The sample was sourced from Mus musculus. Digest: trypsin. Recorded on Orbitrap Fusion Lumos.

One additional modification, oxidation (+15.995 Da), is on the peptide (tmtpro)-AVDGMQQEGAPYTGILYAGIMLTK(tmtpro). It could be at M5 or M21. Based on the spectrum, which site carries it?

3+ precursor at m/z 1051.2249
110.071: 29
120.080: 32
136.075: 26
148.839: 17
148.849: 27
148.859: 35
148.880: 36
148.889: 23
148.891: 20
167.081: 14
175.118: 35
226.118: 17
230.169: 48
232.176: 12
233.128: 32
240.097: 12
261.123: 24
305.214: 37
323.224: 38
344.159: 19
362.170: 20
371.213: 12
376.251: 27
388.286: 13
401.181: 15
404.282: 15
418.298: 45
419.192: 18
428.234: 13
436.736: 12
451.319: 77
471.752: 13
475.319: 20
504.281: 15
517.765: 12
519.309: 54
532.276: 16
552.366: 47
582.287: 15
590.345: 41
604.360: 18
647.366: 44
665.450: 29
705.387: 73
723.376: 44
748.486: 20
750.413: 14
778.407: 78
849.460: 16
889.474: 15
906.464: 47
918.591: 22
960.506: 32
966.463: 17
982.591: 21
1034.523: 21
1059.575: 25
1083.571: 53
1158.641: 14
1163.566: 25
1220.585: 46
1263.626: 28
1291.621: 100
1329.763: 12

Modified at M21: (tmtpro)-AVDGMQQEGAPYTGILYAGIM(ox)LTK(tmtpro). The site that agrees with b5 at 778.407, b6 at 906.464 and b10 at 1291.621 is M21 and not M5.

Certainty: very strong, 99%
Peak labels:
m/z 1291.621: b10
m/z 778.407: b5
m/z 451.319: y1
m/z 552.366: y2
m/z 906.464: b6
m/z 1220.585: b9
m/z 647.366: b4
m/z 590.345: b3
m/z 305.214: whole tag
m/z 665.450: y3
m/z 1263.626: a10
m/z 376.251: b1
m/z 136.075: Imm-Y
m/z 1163.566: b8
m/z 1059.575: y17++
m/z 918.591: y6-CH4SO
m/z 1034.523: b7
m/z 982.591: y6
m/z 475.319: b2
m/z 748.486: y4-CH4SO
m/z 362.170: internal PYT
m/z 344.159: internal PYT-H2O
m/z 419.192: internal PYTG
m/z 226.118: internal GAP
m/z 532.276: internal PYTGI
m/z 750.413: a5
m/z 1329.763: y9